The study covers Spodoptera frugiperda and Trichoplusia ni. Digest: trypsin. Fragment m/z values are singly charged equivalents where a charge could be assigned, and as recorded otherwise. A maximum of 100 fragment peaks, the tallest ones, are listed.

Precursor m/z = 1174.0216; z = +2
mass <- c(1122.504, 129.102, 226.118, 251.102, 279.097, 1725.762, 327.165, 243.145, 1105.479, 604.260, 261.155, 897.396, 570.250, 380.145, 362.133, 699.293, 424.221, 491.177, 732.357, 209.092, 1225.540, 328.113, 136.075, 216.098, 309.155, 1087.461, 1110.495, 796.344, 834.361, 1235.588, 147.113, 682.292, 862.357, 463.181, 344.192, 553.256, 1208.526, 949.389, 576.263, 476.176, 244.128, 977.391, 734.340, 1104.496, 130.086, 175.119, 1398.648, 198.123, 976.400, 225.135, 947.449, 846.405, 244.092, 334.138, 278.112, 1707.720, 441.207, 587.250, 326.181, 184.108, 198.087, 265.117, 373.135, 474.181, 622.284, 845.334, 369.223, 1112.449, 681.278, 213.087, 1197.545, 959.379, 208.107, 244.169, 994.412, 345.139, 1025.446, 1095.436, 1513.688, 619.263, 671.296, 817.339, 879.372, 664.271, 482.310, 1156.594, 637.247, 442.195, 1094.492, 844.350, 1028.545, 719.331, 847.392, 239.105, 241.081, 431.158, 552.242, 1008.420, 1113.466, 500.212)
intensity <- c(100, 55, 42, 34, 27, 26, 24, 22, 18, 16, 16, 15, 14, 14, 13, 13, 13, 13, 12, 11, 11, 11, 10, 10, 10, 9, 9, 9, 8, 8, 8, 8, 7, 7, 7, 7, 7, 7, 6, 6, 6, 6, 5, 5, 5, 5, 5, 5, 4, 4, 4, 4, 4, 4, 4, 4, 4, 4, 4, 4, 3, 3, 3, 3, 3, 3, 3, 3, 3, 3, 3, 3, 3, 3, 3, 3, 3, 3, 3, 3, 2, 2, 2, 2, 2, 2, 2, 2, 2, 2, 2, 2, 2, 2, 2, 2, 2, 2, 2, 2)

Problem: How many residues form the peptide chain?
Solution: The peptide is 19 residues long.

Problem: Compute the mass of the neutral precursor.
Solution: 2346.029 Da, where the mass equals 2 times (m/z − 1.00728).

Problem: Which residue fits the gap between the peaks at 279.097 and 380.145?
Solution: Delta = 101.048; match: threonine (T) (residue mass 101.048).

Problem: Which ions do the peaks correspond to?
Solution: 147.11 y1 +K; 261.16 y2 +N; 424.22 y3 +Y; 553.26 y4 +E; 682.29 y5 +E; 796.34 y6 +N; 897.40 y7 +T; 1025.45 y8 +Q; 1122.50 y9 +P; 1235.59 y10 +I; 1398.65 y11 +Y; 1513.69 y12 +D; 1725.76 y14 +PD; 279.10 b2 +DY; 380.15 b3 +T; 622.28 b5 +NK; 719.33 b6 +P; 834.36 b7 +D; 949.39 b8 +D; 1112.45 b9 +Y; 1225.54 b10 +I; 129.10 y1-H2O; 130.09 y1-NH3; 243.15 y2-H2O; 244.13 y2-NH3; 879.37 y7-H2O; 1008.42 y8-NH3; 1104.50 y9-H2O; 1105.48 y9-NH3; 362.13 b3-H2O; 476.18 b4-H2O; 817.34 b7-NH3; 1095.44 b9-NH3; 1208.53 b10-NH3; 604.26 b10-H2O²⁺; 251.10 a2; 1197.55 a10; 198.09 int TN-H2O; 198.12 int PQ-CO; 213.09 int PD; 216.10 int TN; 226.12 int PQ; 244.09 int NE; 265.12 int YT; 278.11 int YN; 309.16 int PQT-H2O; 326.18 int TNK-H2O; 327.17 int PQT; 328.11 int PDD; 344.19 int TNK; 345.14 int TNE; 373.14 int NEE; 441.21 int PQTN; 474.18 int TNEE; 491.18 int PDDY; 570.25 int PQTNE; 699.29 int PQTNEE; 136.08 Imm-Y

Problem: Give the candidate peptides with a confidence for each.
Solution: DYTNKPDDYIPQTNEEYNK
Probability: 0.99
Runners-up: none

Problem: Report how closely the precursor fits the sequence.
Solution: Using the theoretical m/z of 1174.0217, one obtains an error of -0.1 ppm.

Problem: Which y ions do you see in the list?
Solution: y1, y2, y3, y4, y5, y6, y7, y8, y9, y10, y11, y12 and y14.

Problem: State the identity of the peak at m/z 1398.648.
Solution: At m/z 1398.648 the ion is y11, which denotes the last 11 residues (YIPQTNEEYNK), charge 1+.

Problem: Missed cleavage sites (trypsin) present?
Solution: No site was missed.